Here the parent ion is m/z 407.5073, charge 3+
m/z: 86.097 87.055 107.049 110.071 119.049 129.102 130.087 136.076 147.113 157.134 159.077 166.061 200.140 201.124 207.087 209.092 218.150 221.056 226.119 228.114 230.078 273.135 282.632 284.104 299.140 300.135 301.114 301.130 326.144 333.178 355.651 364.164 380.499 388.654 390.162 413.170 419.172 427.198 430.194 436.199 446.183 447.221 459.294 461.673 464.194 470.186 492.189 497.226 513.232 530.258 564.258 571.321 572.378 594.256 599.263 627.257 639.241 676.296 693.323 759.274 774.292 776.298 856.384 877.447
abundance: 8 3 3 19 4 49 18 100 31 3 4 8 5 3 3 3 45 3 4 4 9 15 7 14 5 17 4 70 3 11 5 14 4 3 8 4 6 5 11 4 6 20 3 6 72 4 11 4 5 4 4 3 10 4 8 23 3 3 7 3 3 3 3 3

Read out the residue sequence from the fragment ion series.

The precursor ion (m/z 407.5073, charge 3+) has a neutral mass of 1219.500 Da.

y series, C-terminal residue first, counted from water plus a proton (19.018):
y1 147.113: +128.095 = K
y2 218.150: +71.037 = A
y3 333.178: +115.028 = D
y4 447.221: +114.043 = N
y5 594.256: +147.035 = M(+15.99)
Last y ion to whole peptide (MH+): 626.25 = a gap, left open

Series: b; read from: N-terminus; start: a proton (1.007):
b2 301.130: +300.123 = a gap (could be H + Y, or N + W, in either order)
b3 464.194: +163.064 = Y
b4 627.257: +163.063 = Y
b5 774.292: +147.035 = M(+15.99)

So far the sequence reads <300.123>YYM[Oxidation]NDAK, with masses in place of the unread parts.

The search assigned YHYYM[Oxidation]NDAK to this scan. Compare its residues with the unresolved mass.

300.123 Da is YH, whose residues add up to 300.122.
Total: 1219.497 Da calculated, 1219.500 Da from the precursor.

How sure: 0.99
Ion assignments: immonium N (87.055); immonium H (110.071); y1-H2O+ (129.102); y1-NH3+ (130.087); immonium Y (136.076); y1+ (147.113); y2-H2O+ (200.140); y2-NH3+ (201.124); y2+ (218.150); internal ND (230.078); a2+ (273.135); internal NDA (301.114); b2+ (301.130); y3+ (333.178); y4-NH3+ (430.194); a3+ (436.199); b3-H2O+ (446.183); y4+ (447.221); b3+ (464.194); y5-CH4SO+ (530.258); y5+ (594.256); a4+ (599.263); b4+ (627.257); y6-CH4SO+ (693.323); b5+ (774.292); y7-CH4SO+ (856.384)